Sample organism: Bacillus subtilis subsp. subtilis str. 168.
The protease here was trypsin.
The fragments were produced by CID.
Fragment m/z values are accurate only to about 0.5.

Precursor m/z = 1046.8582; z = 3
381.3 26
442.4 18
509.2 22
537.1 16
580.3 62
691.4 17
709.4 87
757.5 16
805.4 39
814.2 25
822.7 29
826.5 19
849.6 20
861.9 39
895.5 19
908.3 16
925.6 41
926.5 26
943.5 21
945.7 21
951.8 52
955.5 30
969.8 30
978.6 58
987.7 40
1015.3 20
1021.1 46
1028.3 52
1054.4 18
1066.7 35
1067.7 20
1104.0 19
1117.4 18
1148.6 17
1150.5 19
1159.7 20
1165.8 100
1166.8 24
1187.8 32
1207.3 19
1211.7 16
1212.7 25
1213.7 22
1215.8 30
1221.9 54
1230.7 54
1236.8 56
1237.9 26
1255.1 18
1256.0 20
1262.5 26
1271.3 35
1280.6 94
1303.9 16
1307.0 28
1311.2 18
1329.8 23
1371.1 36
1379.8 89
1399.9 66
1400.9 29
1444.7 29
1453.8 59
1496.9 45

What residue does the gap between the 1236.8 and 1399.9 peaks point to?
The peaks are 163.1 apart, matching tyrosine (Y) with residue mass 163.1.

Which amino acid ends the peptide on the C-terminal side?
Residue: lysine (K).

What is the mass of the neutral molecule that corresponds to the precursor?
The calculation (m/z − 1.00728) × 3 returns 3137.553 Da.

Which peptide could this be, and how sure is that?
TFDPHVWFSIPLWIYAVDEIEAQFSK 99%

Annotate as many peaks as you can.
  381.3 y3+ +FSK
  709.4 y6+ +EAQ
  822.7 y7+ +I
  951.8 y8+ +E
  1066.7 y9+ +D
  1165.8 y10+ +V
  1236.8 y11+ +A
  1399.9 y12+ +Y
  1221.9 y20++
  1271.3 y21++ +V
  442.4 b7++
  1230.7 b10+ +FSI
  814.2 b13++ +PLW
  987.7 b16++ +IYA
  1215.8 b20++
  1280.6 b21++ +E
  1379.8 b23++ +AQ
  1496.9 b25++ +FS
  1148.6 y10-NH3+
  1262.5 y21-H2O++
  861.9 b14-H2O++
  1028.3 b17-H2O++
  1307.0 b22-H2O++
  1212.7 b10-H2O+ or y20-H2O++
  1067.7 y9+ M+1
  1166.8 y10+ M+1
  1237.9 y11+ M+1
  1400.9 y12+ M+1

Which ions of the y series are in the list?
y3, y6, y7, y8, y9, y10, y11, y12, y20 and y21.